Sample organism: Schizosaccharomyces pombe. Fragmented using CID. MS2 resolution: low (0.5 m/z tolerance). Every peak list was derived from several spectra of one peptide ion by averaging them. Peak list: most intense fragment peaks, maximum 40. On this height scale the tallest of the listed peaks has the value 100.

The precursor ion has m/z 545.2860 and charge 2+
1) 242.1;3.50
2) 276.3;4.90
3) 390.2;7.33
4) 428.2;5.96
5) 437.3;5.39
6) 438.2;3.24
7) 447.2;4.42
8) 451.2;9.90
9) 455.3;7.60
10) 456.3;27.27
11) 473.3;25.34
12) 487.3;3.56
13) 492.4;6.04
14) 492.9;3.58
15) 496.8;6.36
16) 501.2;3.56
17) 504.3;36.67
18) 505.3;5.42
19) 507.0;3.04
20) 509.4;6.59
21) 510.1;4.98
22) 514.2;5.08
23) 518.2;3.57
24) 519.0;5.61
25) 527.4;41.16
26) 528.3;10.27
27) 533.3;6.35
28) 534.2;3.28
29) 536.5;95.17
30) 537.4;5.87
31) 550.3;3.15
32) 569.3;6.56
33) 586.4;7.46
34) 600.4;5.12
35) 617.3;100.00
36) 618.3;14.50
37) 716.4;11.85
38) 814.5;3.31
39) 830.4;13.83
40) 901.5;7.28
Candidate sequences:
1. STANVINNTR | secure, 99%
Modifications: none; Chemical formula: C43H76N16O17; Protein: Vesicle-associated membrane protein-associated protein scs22 (scs22, Q10484); Position in protein: 247-256; Taxon: Schizosaccharomyces pombe
Peaks accounted for: 617.3 [y(5)] | 536.5 [precursor-18^2] | 504.3 [y(4)] | 456.3 [b(5)-17] | 473.3 [b(5)] | 618.3 [y(5) isotope] | 830.4 [y(7)] | 716.4 [y(6)] | 451.2 [y(8)^2] | 455.3 [b(5)-18] | 586.4 [b(6)] | 390.2 [y(3)] | 901.5 [y(8)] | 569.3 [b(6)-17] | 505.3 [y(4) isotope] | 600.4 [y(5)-17] | 276.3 [y(2)] | 487.3 [y(4)-17] | 242.1 [b(3)-18] | 814.5 [b(8)]